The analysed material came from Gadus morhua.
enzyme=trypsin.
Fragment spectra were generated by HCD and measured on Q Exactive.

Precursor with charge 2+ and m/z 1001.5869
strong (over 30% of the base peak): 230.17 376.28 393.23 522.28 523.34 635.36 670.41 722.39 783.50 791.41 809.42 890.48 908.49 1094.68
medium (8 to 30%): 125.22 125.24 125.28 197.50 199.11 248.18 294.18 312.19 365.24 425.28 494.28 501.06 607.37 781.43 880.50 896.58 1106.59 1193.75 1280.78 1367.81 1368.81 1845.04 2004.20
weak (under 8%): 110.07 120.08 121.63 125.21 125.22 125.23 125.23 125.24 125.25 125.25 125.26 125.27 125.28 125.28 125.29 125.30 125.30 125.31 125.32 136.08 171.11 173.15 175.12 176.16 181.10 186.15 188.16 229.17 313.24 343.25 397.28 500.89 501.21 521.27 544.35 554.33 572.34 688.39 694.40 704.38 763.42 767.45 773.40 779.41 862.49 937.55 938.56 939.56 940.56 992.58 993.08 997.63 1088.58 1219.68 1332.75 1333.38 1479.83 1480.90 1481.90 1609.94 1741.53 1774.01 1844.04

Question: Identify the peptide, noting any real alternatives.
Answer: [TMT6plex]-YEISSVPTILFFK[TMT6plex] (confidence 99%)

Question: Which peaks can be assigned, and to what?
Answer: 120.08: imm F, 136.08: imm Y, 171.11: int PT-CO, 181.10: int PT-H2O, 199.11: int PT, 230.17: intact tag, 294.18: int PTI-H2O, 312.19: int PTI, 365.24: a1, 376.28: y1, 393.23: b1, 425.28: int PTIL, 494.28: a2, 522.28: b2, 523.34: y2, 572.34: int PTILF, 607.37: a3, 635.36: b3, 670.41: y3, 694.40: a4, 704.38: b4-H2O, 722.39: b4, 781.43: a5, 783.50: y4, 791.41: b5-H2O, 809.42: b5, 880.50: a6, 890.48: b6-H2O, 896.58: y5, 908.49: b6, 992.58: precursor-H2O^2, 993.08: precursor-NH3^2, 997.63: y6, 1088.58: b8-H2O, 1094.68: y7, 1106.59: b8, 1193.75: y8, 1219.68: b9, 1280.78: y9, 1332.75: b10, 1367.81: y10, 1368.81: y10 iso1, 1479.83: b11, 1480.90: y11, 1481.90: y11 iso1, 1609.94: y12